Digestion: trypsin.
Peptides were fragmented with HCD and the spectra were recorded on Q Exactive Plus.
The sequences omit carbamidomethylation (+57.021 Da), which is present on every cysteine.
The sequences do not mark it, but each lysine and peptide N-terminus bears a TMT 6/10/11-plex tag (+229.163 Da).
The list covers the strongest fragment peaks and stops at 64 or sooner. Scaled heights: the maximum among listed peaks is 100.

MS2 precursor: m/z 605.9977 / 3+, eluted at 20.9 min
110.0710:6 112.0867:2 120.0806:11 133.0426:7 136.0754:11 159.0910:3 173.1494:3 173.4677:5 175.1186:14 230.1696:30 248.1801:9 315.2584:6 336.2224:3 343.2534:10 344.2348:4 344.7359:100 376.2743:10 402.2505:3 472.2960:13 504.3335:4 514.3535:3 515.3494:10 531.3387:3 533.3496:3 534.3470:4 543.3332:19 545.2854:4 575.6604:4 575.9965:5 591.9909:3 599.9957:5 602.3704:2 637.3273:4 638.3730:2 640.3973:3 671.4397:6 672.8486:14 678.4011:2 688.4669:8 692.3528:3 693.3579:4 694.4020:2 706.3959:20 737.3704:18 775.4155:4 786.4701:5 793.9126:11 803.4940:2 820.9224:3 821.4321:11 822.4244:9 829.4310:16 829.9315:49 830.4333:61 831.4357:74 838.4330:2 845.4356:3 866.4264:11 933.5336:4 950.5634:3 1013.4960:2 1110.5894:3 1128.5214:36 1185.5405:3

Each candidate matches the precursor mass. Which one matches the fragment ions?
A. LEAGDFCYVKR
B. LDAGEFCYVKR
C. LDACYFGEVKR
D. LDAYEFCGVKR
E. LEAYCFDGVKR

Final answer: E, LEAYCFDGVKR. How many b and y ions match? 9 for A, 5 for B, 5 for C, 8 for D and 19 for E.

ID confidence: secure, 99%
Marked peaks: [(175.1186, "y1"), (688.4669, "y4"), (344.7359, "y4++"), (803.4940, "y5"), (402.2505, "y5++"), (950.5634, "y6"), (1110.5894, "y7"), (637.3273, "y8++"), (672.8486, "y9++"), (737.3704, "y10++"), (343.2534, "b1"), (472.2960, "b2"), (543.3332, "b3"), (706.3959, "b4"), (866.4264, "b5"), (1013.4960, "b6"), (1128.5214, "b7"), (1185.5405, "b8"), (821.4321, "b10++"), (671.4397, "y4-NH3"), (336.2224, "y4-NH3++"), (786.4701, "y5-NH3"), (933.5336, "y6-NH3"), (315.2584, "a1"), (678.4011, "a4"), (838.4330, "a5"), (599.9957, "parent-H2O+++"), (514.3535, "GVK internal"), (112.0867, "immonium R-NH3"), (120.0806, "immonium F"), (133.0426, "immonium C(cam)"), (136.0754, "immonium Y"), (230.1696, "tag ion")]